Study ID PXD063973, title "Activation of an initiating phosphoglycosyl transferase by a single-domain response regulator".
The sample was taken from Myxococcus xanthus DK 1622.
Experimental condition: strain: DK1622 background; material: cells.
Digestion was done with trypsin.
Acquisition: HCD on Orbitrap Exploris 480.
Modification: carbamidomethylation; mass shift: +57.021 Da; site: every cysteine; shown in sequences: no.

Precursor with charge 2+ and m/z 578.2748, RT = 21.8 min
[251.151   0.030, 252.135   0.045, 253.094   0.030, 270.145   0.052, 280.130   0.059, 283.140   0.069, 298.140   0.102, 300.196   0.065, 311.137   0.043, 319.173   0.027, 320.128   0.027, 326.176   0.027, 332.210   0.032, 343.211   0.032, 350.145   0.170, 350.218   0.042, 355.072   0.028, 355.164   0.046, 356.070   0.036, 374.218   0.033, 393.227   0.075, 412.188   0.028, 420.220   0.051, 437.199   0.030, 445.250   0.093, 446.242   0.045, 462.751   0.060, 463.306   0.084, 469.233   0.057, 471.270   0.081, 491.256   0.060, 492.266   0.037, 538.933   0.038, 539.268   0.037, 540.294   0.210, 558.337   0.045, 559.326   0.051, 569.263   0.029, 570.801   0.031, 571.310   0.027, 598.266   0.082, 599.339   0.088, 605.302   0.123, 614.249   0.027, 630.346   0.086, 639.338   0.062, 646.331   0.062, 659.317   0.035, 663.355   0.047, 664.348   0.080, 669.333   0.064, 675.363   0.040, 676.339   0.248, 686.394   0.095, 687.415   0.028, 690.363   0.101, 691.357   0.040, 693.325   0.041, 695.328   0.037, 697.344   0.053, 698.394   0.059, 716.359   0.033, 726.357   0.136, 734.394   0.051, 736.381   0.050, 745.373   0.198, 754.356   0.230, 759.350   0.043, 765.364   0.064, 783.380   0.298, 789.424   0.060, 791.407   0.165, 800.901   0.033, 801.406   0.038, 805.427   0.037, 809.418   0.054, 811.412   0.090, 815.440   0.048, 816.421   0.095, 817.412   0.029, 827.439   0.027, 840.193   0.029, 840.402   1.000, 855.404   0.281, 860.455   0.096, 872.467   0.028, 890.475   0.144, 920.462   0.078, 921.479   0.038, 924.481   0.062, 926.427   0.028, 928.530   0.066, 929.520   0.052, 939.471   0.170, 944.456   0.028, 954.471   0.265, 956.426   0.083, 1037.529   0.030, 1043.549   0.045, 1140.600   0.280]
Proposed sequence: ESVGGGEFFAR - almost certain, 99%
Modifications: none | Molecular formula: C51H74N14O17 | Monoisotopic mass: 1154.5356 Da | Intensity explained: 27% | Bond coverage: 7 of 10 | Organism: Myxococcus xanthus | Precursor neutral mass: 1154.535 Da
Identified fragments:
* 840.402 = y(8)
* 783.380 = y(7)
* 540.294 = y(4)
* 939.471 = y(9)
* 726.357 = y(6)
* 298.140 = b(3)-H2O
* 393.227 = y(3)
* 765.364 = y(7)-H2O
* 669.333 = y(5)
* 355.164 = b(4)-H2O
* 412.188 = b(5)-H2O
Apparently also in the isolation window: EAQSESLQAIANATGSR, charge 3, m/z 578.29; its peaks: y(3) 319.173, y(4) 420.220, y(5) 491.256, y(6) 605.302, y(7) 676.339, y(8) 789.424, y(9) 860.455